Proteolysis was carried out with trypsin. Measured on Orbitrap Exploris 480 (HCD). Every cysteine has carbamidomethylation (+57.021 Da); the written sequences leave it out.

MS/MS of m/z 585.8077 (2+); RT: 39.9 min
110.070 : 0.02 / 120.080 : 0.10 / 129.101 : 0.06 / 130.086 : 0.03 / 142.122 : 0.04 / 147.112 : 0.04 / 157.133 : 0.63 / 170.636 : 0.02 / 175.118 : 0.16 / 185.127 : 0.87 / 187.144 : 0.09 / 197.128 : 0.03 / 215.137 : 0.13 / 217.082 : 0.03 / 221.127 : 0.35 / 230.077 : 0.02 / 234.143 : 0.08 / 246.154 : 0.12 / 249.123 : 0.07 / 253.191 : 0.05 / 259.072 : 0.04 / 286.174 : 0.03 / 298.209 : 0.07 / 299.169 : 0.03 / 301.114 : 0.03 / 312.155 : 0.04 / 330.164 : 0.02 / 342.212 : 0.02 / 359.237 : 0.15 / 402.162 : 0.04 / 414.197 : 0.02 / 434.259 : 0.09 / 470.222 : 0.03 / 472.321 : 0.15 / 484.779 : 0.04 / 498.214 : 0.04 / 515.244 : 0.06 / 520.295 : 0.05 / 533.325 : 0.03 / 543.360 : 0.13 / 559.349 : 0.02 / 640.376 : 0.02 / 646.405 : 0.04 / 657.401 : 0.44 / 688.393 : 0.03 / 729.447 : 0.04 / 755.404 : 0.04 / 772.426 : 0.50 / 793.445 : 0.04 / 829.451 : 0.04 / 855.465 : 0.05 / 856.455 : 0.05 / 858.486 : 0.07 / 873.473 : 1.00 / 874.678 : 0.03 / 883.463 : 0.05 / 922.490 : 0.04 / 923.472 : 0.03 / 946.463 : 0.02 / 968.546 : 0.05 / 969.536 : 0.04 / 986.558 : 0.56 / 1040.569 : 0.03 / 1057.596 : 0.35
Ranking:
  TFEM(+15.99)LVSISK [0.90]
Modified residues: oxidation on M4; Monoisotopic mass: 1169.6002 Da; Precursor error: +0.5 ppm; Matched intensity: 14%; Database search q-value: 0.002; Measured neutral mass: 1169.601 Da; Residues the ladder does not order: T1-F2, S7-I8
Ions assigned:
imm(F) 120.080
y1-18 129.101
y1-17 130.086
y1 147.112
a2 221.127
y2 234.143
b2 249.123
y4 434.259
y5 533.325
y6 646.405
y7-64 729.447
y7 793.445
y8-64 858.486
y8 922.490
Further peaks fit a co-eluting peptide: IALTDNALIAR (2+), giving y1 175.118, b2 185.127, y2 246.154, b3 298.209, y3 359.237, y4 472.321, y5 543.360, y6 657.401, y7 772.426, y8 873.473, y9 986.558, y10 1057.596